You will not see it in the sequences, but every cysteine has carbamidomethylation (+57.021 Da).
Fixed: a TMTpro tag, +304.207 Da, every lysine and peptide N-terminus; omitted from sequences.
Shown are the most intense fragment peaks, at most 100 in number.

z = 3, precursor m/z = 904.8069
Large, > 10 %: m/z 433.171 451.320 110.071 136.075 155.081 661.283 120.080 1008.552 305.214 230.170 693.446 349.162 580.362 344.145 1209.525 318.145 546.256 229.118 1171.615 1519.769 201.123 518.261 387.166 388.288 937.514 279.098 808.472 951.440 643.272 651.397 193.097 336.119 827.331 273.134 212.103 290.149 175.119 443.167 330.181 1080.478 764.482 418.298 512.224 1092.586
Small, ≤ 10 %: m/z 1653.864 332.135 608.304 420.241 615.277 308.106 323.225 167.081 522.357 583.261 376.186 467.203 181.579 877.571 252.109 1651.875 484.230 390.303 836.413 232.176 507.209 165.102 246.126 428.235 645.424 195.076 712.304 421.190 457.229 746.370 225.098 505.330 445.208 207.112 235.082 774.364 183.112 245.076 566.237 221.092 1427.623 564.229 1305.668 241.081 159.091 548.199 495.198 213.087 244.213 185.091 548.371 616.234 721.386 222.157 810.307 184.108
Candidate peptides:
- DGMLDDEEFALASHLIEAK [0.99]
Formula: C107[13C]14H192N24[15N]4O39S
Precursor error: +0.6 ppm
Cleavages seen: 13 of 18
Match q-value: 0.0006
Protein: EH domain-containing protein 2 (Ehd2, Q8BH64)
Taxon: Mus musculus
Residues whose order the peaks leave open: G2-M3, F9-A10, L11-H14
Interpreted peaks: H immonium at 110.071 | F immonium at 120.080 | whole tag at 305.214 | internal LDD at 344.145 | b1 at 420.241 | y1 at 451.320 | y2-NH3 at 505.330 | y2 at 522.357 | b3 at 608.304 | y3 at 651.397 | b4 at 721.386 | y4 at 764.482 | b5 at 836.413 | y5 at 877.571 | b6 at 951.440 | b7 at 1080.478 | b8 at 1209.525 | b10 at 1427.623

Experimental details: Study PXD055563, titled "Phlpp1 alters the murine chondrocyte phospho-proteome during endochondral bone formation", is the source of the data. The sample was taken from Mus musculus. Experimental condition: material: chondrocytes; extract: total protein (unenriched); fraction: 08. Protein digestion was performed with trypsin. Data were collected on Orbitrap Fusion Lumos.